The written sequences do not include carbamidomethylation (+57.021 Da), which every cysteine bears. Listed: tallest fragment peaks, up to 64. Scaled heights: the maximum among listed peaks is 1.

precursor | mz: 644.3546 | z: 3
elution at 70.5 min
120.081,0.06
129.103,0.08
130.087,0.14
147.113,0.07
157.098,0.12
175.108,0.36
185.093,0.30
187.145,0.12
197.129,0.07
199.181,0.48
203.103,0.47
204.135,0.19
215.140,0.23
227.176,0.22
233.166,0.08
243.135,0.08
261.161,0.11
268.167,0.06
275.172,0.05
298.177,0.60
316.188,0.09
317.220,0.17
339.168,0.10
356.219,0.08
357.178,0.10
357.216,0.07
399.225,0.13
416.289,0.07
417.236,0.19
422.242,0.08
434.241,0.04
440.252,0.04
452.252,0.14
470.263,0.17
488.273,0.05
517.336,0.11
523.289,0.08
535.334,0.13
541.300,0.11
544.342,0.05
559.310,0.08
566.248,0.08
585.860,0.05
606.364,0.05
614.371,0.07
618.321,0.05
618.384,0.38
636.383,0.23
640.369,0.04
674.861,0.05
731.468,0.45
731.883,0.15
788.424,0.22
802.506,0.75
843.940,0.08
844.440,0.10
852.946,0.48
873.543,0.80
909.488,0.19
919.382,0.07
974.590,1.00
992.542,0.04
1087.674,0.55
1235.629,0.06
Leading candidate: ILELNLNEEEKALFQK (0.99)
Error: +0.4 ppm
Backbone bonds with an ion: 12 of 15
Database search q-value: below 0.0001
Fragment assignments:
120.08  immonium F
129.10  y1-H2O
130.09  y1-NH3
147.11  y1
199.18  a2
227.18  b2
268.17  y4 2+
275.17  y2
339.17  int(ELN-H2O)
356.22  b3
357.18  int(ELN)
422.24  y3
470.26  int(LELN)
606.36  y5
618.32  y10 2+
674.86  y11 2+
731.88  y12 2+
788.42  y13 2+
843.94  y14-H2O 2+
844.44  y14-NH3 2+
852.95  y14 2+
909.49  y15 2+
992.54  y8
1235.63  y10

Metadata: Conditions of this sample: organism: mouse cecal microbiota; treatment: 100% U-13C glucose labelling; medium: deoxygenated M9 medium with 0.3 g/L sodium thioglycolate; setting: anaerobic incubation. Digestion was done with trypsin. Instrument and fragmentation method: Orbitrap Fusion Lumos, HCD.